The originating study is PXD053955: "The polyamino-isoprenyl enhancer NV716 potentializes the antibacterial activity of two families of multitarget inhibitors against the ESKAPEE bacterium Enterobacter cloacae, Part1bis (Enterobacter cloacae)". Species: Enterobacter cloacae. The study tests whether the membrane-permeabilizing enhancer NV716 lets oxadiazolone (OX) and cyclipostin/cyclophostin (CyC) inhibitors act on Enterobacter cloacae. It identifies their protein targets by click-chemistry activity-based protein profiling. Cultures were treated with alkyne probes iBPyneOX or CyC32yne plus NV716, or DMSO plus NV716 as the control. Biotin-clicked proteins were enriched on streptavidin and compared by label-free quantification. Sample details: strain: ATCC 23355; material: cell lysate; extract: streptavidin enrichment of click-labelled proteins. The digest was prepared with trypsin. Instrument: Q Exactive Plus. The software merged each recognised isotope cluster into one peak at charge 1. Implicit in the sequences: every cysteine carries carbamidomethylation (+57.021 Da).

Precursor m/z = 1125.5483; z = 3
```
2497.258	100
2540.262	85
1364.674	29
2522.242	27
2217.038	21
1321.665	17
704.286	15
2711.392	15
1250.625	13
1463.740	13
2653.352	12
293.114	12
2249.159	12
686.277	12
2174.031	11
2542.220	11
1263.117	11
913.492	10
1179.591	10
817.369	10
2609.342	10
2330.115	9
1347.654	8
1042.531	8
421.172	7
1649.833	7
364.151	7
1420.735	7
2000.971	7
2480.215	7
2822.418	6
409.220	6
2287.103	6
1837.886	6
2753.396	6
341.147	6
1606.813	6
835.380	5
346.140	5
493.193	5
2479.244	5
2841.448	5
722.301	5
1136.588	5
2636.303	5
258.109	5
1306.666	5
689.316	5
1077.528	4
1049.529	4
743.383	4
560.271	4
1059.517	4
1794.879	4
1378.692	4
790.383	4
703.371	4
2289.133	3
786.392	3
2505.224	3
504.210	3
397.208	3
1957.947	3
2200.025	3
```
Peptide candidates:
#1 EAYEQTLPLLSEYSTWVGQHEGLYK[Carbamyl]AYR: 85%
Mods: carbamylation on K25
Chemical formula: C154H224N38O48
Mass error: -0.7 ppm
Matched intensity: 52%
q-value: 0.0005
Order taken from the database: E1-Y3, Q5-T6, P8-L9, S11-E12, S14-T15, G18-Q19, G22-L23, Y24-K25, A26-R28
Fragment matches:
m/z 258.109: EQ internal
m/z 293.114: YE internal
m/z 346.140: b3-H2O
m/z 364.151: b3
m/z 409.220: y3
m/z 421.172: YEQ internal
m/z 493.193: b4
m/z 703.371: PLLSEY internal
m/z 704.286: b6-H2O
m/z 722.301: b6
m/z 743.383: y5
m/z 817.369: b7-H2O
m/z 835.380: b7
m/z 913.492: y7
m/z 1042.531: y8
m/z 1179.591: y9
m/z 1347.654: y11-NH3
m/z 1364.674: y11
m/z 1463.740: y12
m/z 1649.833: y13
m/z 1837.886: y15
m/z 2000.971: y16
m/z 2200.025: y18-NH3
m/z 2217.038: y18
m/z 2330.115: y19
m/z 2522.242: y21-H2O
m/z 2540.262: y21
m/z 2636.303: y22-NH3
m/z 2653.352: y22